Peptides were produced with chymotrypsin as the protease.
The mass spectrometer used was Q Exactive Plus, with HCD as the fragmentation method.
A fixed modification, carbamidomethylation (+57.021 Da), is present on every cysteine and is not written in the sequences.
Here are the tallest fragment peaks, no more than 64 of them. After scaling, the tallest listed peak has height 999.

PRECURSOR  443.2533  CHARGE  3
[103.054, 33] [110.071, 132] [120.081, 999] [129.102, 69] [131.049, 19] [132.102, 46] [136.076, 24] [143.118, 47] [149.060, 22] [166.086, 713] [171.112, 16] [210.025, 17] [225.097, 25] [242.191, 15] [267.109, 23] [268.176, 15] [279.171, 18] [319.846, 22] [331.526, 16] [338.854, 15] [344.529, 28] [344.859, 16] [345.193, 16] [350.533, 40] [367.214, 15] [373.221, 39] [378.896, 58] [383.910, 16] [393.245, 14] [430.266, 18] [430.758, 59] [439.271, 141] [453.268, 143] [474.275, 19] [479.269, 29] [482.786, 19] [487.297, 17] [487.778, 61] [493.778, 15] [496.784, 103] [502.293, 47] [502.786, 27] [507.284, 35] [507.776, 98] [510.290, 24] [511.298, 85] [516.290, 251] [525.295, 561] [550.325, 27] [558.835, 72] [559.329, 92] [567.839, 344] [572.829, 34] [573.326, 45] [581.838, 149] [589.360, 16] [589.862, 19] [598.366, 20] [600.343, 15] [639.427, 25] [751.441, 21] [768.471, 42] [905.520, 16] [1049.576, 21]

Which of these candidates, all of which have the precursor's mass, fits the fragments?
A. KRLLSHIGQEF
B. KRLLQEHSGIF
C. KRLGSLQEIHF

Candidate B: KRLLQEHSGIF.

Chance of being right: 0.99
Annotation: 110.071 [imm H], 120.081 [imm F], 143.118 [internal-GI-CO], 166.086 [y1], 171.112 [internal-GI], 225.097 [internal-HS], 267.109 [internal-EH], 268.176 [b2-NH3], 279.171 [y2], 453.268 [b7²⁺], 487.778 [b8-H2O²⁺], 496.784 [b8²⁺], 516.290 [b9-H2O²⁺], 525.295 [b9²⁺], 572.829 [b10-H2O²⁺], 573.326 [b10-NH3²⁺], 581.838 [b10²⁺], 639.427 [b5], 751.441 [b6-NH3], 768.471 [b6], 1049.576 [b9]